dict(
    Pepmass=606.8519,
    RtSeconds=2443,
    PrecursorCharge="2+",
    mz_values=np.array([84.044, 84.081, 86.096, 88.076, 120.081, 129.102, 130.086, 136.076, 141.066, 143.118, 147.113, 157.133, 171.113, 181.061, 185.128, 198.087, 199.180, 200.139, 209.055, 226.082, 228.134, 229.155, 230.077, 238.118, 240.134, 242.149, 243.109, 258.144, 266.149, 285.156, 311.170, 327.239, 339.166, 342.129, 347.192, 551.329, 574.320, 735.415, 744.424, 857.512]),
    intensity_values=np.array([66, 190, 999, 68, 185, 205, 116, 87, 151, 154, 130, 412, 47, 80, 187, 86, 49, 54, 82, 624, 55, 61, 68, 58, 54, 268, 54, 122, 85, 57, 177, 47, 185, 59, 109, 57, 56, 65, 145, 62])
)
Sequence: [+57.0215]-QGLLGINIAEK (55%)
Neutral mass: 1211.689 Da
Assigned peaks: 86.10 immonium L/I | 226.08 b2-NH3 | 157.13 IA-CO internal | 129.10 y1-H2O | 84.08 immonium K-NH3 | 185.13 IA internal | 339.17 b3-NH3 | 143.12 GL-CO internal | 744.42 y7 | 147.11 y1 | 258.14 y2-H2O | 130.09 y1-NH3 | 347.19 y3 | 84.04 immonium E-H2O | 735.42 b7-H2O | 857.51 y8 | 285.16 GIN internal | 574.32 y5 | 228.13 IN internal | 243.11 b2 | 200.14 IN-CO internal | 171.11 GL internal

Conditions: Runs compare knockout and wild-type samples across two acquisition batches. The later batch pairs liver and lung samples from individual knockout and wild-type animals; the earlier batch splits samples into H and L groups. Digestion was done with trypsin. The data were collected using HCD fragmentation.